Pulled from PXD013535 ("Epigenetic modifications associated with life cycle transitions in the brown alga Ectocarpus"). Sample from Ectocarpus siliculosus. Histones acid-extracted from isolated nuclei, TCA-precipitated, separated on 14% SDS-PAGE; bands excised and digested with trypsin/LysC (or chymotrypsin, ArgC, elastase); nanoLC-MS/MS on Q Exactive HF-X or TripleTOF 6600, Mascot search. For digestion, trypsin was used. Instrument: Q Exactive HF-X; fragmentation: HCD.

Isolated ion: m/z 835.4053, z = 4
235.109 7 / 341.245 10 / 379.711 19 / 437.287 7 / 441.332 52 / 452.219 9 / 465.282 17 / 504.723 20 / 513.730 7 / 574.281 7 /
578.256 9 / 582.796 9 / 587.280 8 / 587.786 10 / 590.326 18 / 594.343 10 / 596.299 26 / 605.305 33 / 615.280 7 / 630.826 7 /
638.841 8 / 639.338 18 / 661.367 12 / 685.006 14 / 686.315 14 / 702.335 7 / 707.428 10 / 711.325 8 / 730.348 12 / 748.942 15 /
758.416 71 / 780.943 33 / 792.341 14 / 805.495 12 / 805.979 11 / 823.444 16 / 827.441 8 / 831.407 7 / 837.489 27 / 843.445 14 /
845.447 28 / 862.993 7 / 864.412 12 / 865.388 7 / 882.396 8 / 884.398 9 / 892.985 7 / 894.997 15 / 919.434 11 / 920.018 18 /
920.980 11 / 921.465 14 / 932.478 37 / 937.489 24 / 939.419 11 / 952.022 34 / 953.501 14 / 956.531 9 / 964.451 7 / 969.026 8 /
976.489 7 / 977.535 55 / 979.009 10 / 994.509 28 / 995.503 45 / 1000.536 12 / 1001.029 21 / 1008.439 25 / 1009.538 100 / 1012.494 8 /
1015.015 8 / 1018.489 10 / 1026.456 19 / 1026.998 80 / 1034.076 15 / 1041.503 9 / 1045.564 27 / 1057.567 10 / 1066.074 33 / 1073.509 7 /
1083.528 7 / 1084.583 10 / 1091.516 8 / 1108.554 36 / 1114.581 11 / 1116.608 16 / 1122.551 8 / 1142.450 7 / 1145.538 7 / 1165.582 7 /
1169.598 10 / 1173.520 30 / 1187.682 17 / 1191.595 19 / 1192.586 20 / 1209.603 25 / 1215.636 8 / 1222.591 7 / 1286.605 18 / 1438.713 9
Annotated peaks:
686.315: y6
1041.503: y9 +QQV
1169.598: y10 +K
864.412: y15++
1026.998: y18++ +PDL
685.006: y18+++
1083.528: y19++ +L
1012.494: y27+++
792.341: b7
939.419: b8 +F
1026.456: b9 +S
513.730: b9++
1173.520: b10 +F
1286.605: b11 +L
1018.489: y18-NH3++
1191.595: y21-H2O++
615.280: b5-NH3
1008.439: b9-H2O
504.723: b9-H2O++
578.256: b10-H2O++
Ranked matches:
* M[+15.9949]RVTQGCFSFLPDLSDDQIKQQVSYAMSK (90%)
Modifications: oxidation on M1
Chemical formula: C144H228N38O47S3
Calculated mass: 3337.5781 Da
Precursor mass error: +4.2 ppm
Share of listed intensity explained: 20%
Bond coverage: 10 of 28
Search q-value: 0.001
Protein match: Ribulose bisphosphate carboxylase small subunit (rbcS, P24395)
Protein positions: 1-29
Order not shown by the fragments: M1-R2, V3-C7, P12-L14, S15-I19, Q21-V23, S24-K29